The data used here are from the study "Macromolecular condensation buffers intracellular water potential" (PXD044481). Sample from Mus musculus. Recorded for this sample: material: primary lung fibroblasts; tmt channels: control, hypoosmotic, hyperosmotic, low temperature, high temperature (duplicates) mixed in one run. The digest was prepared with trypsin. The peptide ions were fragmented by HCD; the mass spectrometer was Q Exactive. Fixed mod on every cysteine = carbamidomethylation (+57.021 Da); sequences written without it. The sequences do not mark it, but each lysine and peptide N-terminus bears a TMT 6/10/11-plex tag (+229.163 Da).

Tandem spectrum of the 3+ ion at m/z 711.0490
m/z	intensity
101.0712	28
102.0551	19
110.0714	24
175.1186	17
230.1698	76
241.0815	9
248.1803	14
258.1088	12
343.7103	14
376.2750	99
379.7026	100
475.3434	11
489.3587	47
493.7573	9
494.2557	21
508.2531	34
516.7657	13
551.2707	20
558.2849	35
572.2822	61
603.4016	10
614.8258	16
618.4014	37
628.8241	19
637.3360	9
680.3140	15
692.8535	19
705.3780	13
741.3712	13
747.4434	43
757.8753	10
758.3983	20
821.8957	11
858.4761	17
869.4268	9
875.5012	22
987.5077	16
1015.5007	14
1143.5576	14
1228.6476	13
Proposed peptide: QREDQEQLQEEIK
Confidence: confident, 99%
Molecular formula: C84[13C]8H153N23[15N]2O32 | Calculated mass: 2130.1323 Da | Mass error: -3.3 ppm | Backbone bonds with an ion: 8 of 12 | Organism: Mus musculus
Peak labels: 376.2750 is y1, 489.3587 is y2, 618.4014 is y3, 747.4434 is y4, 875.5012 is y5, 758.3983 is b4, 379.7026 is b4++, 1015.5007 is b6, 508.2531 is b6++, 1143.5576 is b7, 572.2822 is b7++, 628.8241 is b8++, 692.8535 is b9++, 821.8957 is b11++, 858.4761 is y5-NH3, 741.3712 is b4-NH3, 869.4268 is b5-NH3, 987.5077 is a6, 705.3780 is precursor-NH3+++, 258.1088 is internal-QE, 101.0712 is imm. Q, 102.0551 is imm. E, 230.1698 is tag ion